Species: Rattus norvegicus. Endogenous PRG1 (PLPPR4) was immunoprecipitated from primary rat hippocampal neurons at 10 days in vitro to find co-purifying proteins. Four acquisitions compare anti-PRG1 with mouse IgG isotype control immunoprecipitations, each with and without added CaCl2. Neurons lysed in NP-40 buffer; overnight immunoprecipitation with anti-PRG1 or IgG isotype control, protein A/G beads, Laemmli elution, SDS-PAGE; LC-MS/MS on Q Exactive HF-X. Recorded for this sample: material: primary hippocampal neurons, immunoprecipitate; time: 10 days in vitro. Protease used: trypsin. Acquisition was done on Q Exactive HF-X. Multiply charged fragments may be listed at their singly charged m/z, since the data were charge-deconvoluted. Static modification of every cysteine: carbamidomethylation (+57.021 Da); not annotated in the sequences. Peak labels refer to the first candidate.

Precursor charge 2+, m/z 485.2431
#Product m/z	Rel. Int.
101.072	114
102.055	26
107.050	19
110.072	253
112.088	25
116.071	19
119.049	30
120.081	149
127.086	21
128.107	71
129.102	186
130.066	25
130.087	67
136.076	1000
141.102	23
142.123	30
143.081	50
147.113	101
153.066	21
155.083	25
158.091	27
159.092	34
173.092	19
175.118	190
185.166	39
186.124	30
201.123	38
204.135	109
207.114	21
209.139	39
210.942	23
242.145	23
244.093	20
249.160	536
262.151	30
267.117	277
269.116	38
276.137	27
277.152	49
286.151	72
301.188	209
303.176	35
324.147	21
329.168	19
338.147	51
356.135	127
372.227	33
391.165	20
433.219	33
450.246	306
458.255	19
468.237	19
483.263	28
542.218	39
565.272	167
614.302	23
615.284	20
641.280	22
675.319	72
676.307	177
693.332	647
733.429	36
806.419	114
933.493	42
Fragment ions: immonium Q 101.072, immonium R-NH3 112.088, immonium F 120.081, immonium Y 136.076, y_1-NH3+ 158.091, y_1+ 175.118, internal QD 244.093, a_2+ 249.160, b_2+ 277.152, y_2-NH3+ 286.151, y_2+ 303.176, y_3-NH3+ 433.219, y_3+ 450.246, y_4+ 565.272, y_5-H2O+ 675.319, y_5-NH3+ 676.307, y_5+ 693.332, y_6+ 806.419
Proposed peptide: YIQDFQR (98%)
PTMs: none; Calculated mass: 968.4716 Da; Precursor error: +0.1 ppm; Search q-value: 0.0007; Neutral mass: 968.472 Da; Residues the ladder does not order: none